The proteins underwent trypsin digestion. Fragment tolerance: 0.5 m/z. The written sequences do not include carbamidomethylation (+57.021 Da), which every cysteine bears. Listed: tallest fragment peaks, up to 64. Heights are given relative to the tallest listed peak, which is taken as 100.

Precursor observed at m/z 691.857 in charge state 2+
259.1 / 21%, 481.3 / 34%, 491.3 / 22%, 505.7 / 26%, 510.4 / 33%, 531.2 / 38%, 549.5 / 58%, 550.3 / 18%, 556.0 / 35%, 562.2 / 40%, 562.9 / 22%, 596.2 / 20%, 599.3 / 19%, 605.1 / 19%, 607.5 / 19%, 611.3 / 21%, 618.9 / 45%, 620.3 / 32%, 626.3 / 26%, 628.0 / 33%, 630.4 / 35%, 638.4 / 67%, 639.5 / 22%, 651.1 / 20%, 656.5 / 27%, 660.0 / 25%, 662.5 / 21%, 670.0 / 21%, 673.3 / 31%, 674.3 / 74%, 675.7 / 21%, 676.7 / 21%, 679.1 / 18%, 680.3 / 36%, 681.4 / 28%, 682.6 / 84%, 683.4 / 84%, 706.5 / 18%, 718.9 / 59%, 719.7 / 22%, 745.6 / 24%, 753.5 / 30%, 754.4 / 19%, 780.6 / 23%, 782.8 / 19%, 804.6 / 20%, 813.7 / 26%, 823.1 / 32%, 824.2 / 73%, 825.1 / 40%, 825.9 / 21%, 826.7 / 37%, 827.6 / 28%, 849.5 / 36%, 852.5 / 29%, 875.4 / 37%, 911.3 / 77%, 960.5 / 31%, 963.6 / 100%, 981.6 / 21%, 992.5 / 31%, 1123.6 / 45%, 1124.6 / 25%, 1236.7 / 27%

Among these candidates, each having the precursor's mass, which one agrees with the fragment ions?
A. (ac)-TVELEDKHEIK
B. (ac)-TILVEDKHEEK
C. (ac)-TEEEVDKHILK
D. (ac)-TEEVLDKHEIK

The answer is (ac)-TEEEVDKHILK, option C. b and y ions with a match: 5 for A, 4 for B, 16 for C and 8 for D.

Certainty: very high
Explained peaks:
491.3: y8++
510.4: y4+
531.2: b4+
556.0: y9++
618.9: b10++
620.3: y10++
630.4: b5+
638.4: y5+
639.5: y5+ iso1
682.6: prec-H2O++
753.5: y6+
754.4: y6+ iso1
852.5: y7+
981.6: y8+
992.5: b8-H2O+
1123.6: b9+
1124.6: b9+ iso1
1236.7: b10+